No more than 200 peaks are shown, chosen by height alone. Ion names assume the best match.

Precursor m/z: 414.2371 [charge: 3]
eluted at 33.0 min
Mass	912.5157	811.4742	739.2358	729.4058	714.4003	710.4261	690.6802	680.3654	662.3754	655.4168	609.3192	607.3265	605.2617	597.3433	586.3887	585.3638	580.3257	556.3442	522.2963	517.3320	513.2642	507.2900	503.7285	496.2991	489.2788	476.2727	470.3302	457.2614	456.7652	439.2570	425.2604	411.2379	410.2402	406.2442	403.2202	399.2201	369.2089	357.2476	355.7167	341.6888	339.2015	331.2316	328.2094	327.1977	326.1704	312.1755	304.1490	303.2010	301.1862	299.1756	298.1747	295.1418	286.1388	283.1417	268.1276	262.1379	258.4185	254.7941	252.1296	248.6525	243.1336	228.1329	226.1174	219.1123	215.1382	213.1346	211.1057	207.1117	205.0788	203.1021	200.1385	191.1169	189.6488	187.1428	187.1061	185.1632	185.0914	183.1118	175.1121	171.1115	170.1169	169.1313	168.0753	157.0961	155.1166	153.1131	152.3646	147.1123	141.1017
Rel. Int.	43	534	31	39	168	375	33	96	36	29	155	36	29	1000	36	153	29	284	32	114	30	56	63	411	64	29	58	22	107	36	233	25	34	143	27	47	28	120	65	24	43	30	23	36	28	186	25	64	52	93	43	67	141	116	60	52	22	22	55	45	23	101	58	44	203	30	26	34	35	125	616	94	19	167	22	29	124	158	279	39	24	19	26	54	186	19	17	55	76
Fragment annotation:
312.1755 → y2
425.2604 → y3
213.1346 → y3 2+
496.2991 → y4
248.6525 → y4 2+
597.3433 → y5
299.1756 → y5 2+
710.4261 → y6
355.7167 → y6 2+
811.4742 → y7
406.2442 → y7 2+
912.5157 → y8
456.7652 → y8 2+
507.2900 → y9 2+
228.1329 → b2
211.1057 → b2-NH3
513.2642 → b5-H2O
200.1385 → a2
301.1862 → a3
185.0914 → internal TT-H2O
187.1428 → internal IT-CO
203.1021 → internal TT
215.1382 → internal IT
286.1388 → internal TTT-H2O
304.1490 → internal TTT
Ranked matches:
1) NITTTITALHR (firm, 99%)
Mods: none; Chemical formula: C53H93N17O17; Precursor mass error: -3.3 ppm; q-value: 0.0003; Precursor neutral mass: 1239.689 Da; Residues the ladder does not order: N1-I2, H10-R11

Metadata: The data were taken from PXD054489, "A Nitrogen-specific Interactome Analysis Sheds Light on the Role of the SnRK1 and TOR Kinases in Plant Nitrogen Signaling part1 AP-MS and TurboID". Organism of origin: Arabidopsis thaliana. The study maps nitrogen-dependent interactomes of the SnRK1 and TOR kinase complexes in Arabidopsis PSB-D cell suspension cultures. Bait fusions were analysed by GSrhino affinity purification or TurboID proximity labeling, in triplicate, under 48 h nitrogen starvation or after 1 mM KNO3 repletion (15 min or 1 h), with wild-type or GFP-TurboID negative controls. The sample: strain: PSB-D cell culture; material: cell suspension culture cells. The proteins were cleaved with trypsin. Mass spectrometer used: Q Exactive.